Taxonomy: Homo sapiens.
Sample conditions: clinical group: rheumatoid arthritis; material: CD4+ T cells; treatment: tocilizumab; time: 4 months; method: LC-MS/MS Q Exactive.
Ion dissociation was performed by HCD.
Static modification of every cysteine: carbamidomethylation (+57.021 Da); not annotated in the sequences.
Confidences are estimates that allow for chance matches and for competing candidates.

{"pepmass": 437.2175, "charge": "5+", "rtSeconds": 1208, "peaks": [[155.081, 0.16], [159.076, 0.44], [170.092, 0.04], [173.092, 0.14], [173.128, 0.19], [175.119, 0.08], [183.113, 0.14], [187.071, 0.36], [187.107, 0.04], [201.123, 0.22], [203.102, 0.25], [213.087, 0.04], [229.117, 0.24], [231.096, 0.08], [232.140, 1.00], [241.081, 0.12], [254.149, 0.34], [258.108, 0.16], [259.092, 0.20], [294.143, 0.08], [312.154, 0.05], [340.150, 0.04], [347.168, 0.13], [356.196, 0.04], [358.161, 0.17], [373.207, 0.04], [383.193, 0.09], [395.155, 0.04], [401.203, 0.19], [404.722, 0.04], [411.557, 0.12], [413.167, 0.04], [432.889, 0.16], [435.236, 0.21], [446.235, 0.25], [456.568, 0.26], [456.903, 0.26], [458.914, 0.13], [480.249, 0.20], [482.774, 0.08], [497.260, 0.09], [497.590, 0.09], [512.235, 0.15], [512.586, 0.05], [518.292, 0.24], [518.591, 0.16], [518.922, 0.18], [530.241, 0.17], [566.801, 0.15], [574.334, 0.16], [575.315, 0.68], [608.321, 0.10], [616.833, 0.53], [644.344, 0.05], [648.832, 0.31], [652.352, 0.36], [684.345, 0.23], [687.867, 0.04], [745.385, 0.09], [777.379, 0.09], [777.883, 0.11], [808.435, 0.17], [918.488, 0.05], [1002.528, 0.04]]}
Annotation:
  175.119 y1
  232.140 y2
  347.168 y3
  446.235 y4
  574.334 y5
  356.196 y6²⁺
  808.435 y7
  404.722 y7²⁺
  482.774 y8²⁺
  518.292 y9²⁺
  575.315 y10²⁺
  648.832 y11²⁺
  432.889 y11³⁺
  684.345 y12²⁺
  456.568 y12³⁺
  480.249 y13³⁺
  777.379 y14²⁺
  518.591 y14³⁺
  173.092 b2
  401.203 b4
  530.241 b5
  566.801 y10-NH3²⁺
  616.833 y11-CH4SO²⁺
  652.352 y12-CH4SO²⁺
  745.385 y14-CH4SO²⁺
  155.081 b2-H2O
  254.149 b3-H2O
  383.193 b4-H2O
  512.235 b5-H2O
  373.207 a4
  159.076 int. DA-CO
  173.128 int. TV-CO
  183.113 int. TV-H2O
  187.071 int. DA
  201.123 int. TV
  229.117 int. VE
  231.096 int. EE-CO
  241.081 int. EE-H2O
  258.108 int. DAA
  259.092 int. EE
  340.150 int. VEE-H2O
  358.161 int. VEE
  456.903 y12³⁺ M+1
  518.922 y14³⁺ M+1
  777.883 y14²⁺ M+1
Ranking: {"ATVEEVDAAM[+15.9949]NARPHKVDGR": 0.99}
PTMs: oxidation on M10
Mass error: -3.9 ppm
Cleavages seen: 17 of 19
Residues the ladder does not order: A1-T2, V3-E4